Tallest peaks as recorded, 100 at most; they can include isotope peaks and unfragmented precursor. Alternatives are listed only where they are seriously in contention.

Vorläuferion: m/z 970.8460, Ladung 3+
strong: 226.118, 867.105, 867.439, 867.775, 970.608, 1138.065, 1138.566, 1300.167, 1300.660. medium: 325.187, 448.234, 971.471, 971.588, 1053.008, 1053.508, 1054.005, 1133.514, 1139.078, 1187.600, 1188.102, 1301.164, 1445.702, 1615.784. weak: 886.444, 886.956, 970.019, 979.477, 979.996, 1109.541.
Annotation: {"226.12": "int PQ", "325.19": "int PQV", "448.23": "y3", "867.11": "y24^3", "867.44": "y24^3+i", "867.78": "y24^3+2i", "886.44": "y16^2", "979.48": "y18^2", "1053.01": "y19^2", "1053.51": "y19^2+i", "1054.01": "y19^2+2i", "1109.54": "y20^2", "1133.51": "y9", "1138.07": "y21^2", "1138.57": "y21^2+i", "1139.08": "y21^2+2i", "1187.60": "y22^2", "1188.10": "y22^2+i", "1300.17": "y24^2", "1300.66": "y24^2+i", "1301.16": "y24^2+2i", "1445.70": "y12", "1615.78": "y14"}
Sequence: VVLPQVGLFADGVAVAQIGQHTFDIC[Carbamidomethyl]R - fairly confident
Modifications: carbamidomethylation on C26; Theoretical neutral mass: 2909.5222 Da; Mass error: -2.1 ppm; Cleavages seen: 11 of 26; Taxon: Pseudomonas putida; Precursor neutral mass: 2909.516 Da; Stretches of unproven order: V1-L3, P4-Q5, A10-D11, G12-V13, A14-V15, A16-I18, G19-D24, I25-R27

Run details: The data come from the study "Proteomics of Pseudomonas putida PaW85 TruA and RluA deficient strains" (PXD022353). Organism(s): Pseudomonas putida KT2440. The sample: strain: PaW85 (KT2440 isogenic); material: whole cells; genotype: truA deletion; medium: M9 glucose + casamino acids; time: mid-log phase. The digesting enzyme was trypsin. MS/MS acquired on LTQ Orbitrap XL.